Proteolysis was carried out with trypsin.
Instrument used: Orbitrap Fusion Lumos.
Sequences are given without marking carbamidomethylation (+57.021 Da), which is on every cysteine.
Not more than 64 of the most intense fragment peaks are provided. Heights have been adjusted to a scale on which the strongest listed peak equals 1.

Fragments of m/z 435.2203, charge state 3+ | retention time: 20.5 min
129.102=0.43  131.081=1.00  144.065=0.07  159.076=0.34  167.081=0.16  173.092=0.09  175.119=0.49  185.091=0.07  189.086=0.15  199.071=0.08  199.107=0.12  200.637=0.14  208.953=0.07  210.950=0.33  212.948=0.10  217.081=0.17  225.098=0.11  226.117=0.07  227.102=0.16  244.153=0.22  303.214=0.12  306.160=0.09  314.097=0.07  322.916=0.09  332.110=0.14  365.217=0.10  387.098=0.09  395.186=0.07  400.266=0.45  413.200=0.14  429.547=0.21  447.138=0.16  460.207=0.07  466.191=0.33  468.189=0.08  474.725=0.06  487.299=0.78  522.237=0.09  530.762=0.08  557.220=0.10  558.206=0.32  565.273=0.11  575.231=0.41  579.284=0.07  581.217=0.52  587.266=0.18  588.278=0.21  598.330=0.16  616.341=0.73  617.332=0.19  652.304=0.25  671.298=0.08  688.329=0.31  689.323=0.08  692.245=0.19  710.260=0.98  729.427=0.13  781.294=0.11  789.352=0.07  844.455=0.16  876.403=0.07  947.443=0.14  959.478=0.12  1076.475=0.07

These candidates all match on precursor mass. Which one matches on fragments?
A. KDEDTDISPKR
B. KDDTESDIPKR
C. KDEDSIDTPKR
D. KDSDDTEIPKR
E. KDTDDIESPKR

Answer: E
In terms of matched b and y ions, the counts are 9 for A, 9 for B, 11 for C, 7 for D and 17 for E.

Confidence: 0.99
Peak assignments:
- 487.30: y4
- 616.34: y5
- 175.12: y1
- 400.27: y3
- 575.23: b5
- 558.21: b5-NH3
- 244.15: y4(2+)
- 588.28: y10(2+)
- 429.55: parent-NH3(3+)
- 217.08: DT internal
- 167.08: SP-H2O internal
- 844.46: y7
- 227.10: b2-NH3
- 598.33: y5-H2O
- 447.14: DTDD internal
- 189.09: DT-CO internal
- 332.11: DTD internal
- 200.64: y3(2+)
- 729.43: y6
- 959.48: y8
- 303.21: y2
- 565.27: b10(2+)
- 365.22: y6(2+)
- 557.22: b5-H2O
- 173.09: b3(2+)
- 199.07: DT-H2O internal
- 530.76: y9(2+)
- 226.12: b2-H2O
- 460.21: b4
- 185.09: SP internal
- 314.10: DTD-H2O internal